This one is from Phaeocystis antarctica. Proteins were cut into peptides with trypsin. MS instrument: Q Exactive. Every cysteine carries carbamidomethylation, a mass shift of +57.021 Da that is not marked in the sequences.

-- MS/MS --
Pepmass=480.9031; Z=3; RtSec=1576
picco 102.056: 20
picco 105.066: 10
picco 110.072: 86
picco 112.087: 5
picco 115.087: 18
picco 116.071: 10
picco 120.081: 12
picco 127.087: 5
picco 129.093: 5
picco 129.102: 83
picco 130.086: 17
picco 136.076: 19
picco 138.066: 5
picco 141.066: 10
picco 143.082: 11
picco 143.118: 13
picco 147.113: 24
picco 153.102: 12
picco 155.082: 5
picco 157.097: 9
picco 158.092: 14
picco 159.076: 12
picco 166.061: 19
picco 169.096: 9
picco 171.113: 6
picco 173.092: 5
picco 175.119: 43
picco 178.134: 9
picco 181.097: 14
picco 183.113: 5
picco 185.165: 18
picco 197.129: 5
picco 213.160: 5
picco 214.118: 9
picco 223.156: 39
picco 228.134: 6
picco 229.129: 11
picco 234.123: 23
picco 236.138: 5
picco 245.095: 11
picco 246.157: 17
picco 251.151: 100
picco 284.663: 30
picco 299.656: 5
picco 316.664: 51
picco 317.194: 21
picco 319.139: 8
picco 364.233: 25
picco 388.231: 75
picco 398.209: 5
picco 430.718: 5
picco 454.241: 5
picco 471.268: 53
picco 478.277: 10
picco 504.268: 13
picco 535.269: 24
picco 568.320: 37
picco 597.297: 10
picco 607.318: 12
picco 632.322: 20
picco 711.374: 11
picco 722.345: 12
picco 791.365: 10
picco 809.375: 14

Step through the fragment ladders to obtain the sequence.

The precursor sits at m/z 480.9031 with charge 3+, so the neutral mass is 1439.687 Da.

y series from the C-terminal end, starting value H2O + H+ (19.018):
y1 175.119: +156.101 = R
y2 246.157: +71.038 = A
y3 317.194: +71.037 = A
y4 388.231: +71.037 = A
y5 535.269: +147.038 = M(+15.99)
y6 632.322: +97.053 = P
Intact peptide (MH+) less the final y ion: 808.37 = a gap, left open

Beginning at a proton (1.007), read the b ions from the N-terminus:
b2 251.151: +250.144 = possibly H + L/I (order not shown)
b3 364.233: +113.082 = L/I
b4 478.277: +114.044 = N
b5 607.318: +129.041 = E
b6 722.345: +115.027 = D
b7 809.375: +87.030 = S

The steps fix <250.144>LNEDSPM(ox)AAAR, where a mass stands for residues that they leave open. I and L are not distinguished.

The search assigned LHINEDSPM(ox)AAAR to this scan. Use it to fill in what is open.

The gap of 250.144 is LH, calculated 250.143.
Total: 1439.683 Da calculated, 1439.687 Da from the precursor.

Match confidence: confident
Ions assigned:
- b2, 251.151
- imm H, 110.072
- y4, 388.231
- y5-64, 471.268
- y6^2, 316.664
- y1, 175.119
- a2, 223.156
- y6-64, 568.320
- y6-64^2, 284.663
- b3, 364.233
- y5, 535.269
- y3, 317.194
- imm E, 102.056
- y6, 632.322
- internal AA-28, 115.087
- y2, 246.157
- b7, 809.375
- y1-17, 158.092
- b5, 607.318
- b6, 722.345
- y2-17, 229.129
- internal AA, 143.082
- internal PM(ox), 245.095
- b7-18, 791.365
- b4, 478.277
- internal AAA, 214.118
- internal IN, 228.134
- imm R-17, 112.087